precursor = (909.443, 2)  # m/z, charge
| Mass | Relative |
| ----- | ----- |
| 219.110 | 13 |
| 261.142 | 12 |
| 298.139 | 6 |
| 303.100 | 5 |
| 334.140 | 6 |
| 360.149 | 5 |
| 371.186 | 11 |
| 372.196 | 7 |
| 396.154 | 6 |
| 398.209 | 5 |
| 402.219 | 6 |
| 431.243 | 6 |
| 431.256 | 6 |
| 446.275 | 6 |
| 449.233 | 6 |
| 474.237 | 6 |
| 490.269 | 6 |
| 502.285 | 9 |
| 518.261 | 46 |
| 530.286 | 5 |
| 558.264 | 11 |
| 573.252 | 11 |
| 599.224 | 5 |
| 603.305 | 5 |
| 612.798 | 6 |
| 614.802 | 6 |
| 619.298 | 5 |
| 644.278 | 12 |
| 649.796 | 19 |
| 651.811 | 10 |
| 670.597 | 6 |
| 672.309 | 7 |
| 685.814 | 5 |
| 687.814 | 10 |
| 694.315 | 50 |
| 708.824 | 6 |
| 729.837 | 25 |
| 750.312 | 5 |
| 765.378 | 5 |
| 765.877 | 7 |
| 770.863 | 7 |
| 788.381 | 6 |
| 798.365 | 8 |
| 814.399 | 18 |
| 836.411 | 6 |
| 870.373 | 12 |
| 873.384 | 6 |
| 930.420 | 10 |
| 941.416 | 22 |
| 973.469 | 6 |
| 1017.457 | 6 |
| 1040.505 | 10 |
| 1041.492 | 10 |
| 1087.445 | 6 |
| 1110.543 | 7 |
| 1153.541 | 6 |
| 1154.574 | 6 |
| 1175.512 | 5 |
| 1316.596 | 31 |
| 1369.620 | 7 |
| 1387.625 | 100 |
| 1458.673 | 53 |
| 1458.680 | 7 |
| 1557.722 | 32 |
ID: LADAFPEADADTVAAVLE
Est. probability: 90%
Other possibilities: none in contention
Chemical formula: C80H124N18O30
Source protein: 3-methylmercaptopropionyl-CoA dehydrogenase (CCNA_03504, A0A0H3CCF5)
Protein positions: 41-58
Species: Caulobacter vibrioides
Precursor neutral mass: 1816.871 Da
Identified fragments: 219.110 [int AF], 261.142 [y2], 298.139 [int PEA], 334.140 [int DAF], 371.186 [b4], 431.256 [y4], 502.285 [y5], 518.261 [b5], 599.224 [int PEADAD], 930.420 [b9], 1316.596 [b13], 1369.620 [b14-H2O], 1387.625 [b14], 1458.673 [b15], 1557.722 [b16]

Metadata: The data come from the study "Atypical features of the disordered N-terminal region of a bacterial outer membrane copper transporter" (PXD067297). Sampled organism(s): Caulobacter vibrioides NA1000. The sample: strain: NA1000; medium: PYE. The digest was prepared with trypsin. Which instrument? timsTOF Pro.